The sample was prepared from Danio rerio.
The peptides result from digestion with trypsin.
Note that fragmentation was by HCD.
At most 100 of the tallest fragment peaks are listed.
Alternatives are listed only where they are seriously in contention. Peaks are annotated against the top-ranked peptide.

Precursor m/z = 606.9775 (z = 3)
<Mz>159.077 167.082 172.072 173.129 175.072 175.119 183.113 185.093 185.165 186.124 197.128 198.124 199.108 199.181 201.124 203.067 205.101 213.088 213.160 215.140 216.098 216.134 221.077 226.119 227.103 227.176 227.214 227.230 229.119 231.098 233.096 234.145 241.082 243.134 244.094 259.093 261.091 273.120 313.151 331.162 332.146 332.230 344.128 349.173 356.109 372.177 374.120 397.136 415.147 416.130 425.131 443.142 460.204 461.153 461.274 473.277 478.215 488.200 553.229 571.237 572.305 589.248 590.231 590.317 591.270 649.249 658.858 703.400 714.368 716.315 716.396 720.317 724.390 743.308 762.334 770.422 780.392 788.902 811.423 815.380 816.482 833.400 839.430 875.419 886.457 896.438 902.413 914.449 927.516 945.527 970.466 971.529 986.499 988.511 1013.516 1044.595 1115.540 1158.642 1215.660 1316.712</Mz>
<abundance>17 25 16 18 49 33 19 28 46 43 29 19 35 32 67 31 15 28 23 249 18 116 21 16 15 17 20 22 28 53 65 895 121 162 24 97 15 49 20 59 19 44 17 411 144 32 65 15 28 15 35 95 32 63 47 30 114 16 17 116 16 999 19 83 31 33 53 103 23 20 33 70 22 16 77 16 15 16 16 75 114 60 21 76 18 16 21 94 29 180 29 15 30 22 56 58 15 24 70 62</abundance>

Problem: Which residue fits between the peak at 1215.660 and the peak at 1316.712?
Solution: It works out to 101.052, which fits threonine (T) (residue mass 101.048).

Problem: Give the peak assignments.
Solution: a2 215.14; b2 243.13; internal TGN 273.12; y3 332.23; b3 372.18; y4 461.27; y5-H2O 572.31; y5 590.32; y12++ 658.86; y6 703.40; y14-NH3++ 780.39; y14++ 788.90; y7 816.48; y8-H2O 927.52; y8 945.53; y9 1044.60; y10 1158.64; y11 1215.66; y12 1316.71

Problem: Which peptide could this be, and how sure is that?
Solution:
#1 LEEMTGNVELLEEGKK (confident)
Probably co-isolated: KM[Oxidation]EEDILLLEDQNSK, charge 3, m/z 607.64; its peaks: y2 234.15; b5 649.25; y6 720.32; b6 762.33; y7 833.40; b7 875.42; b8 988.51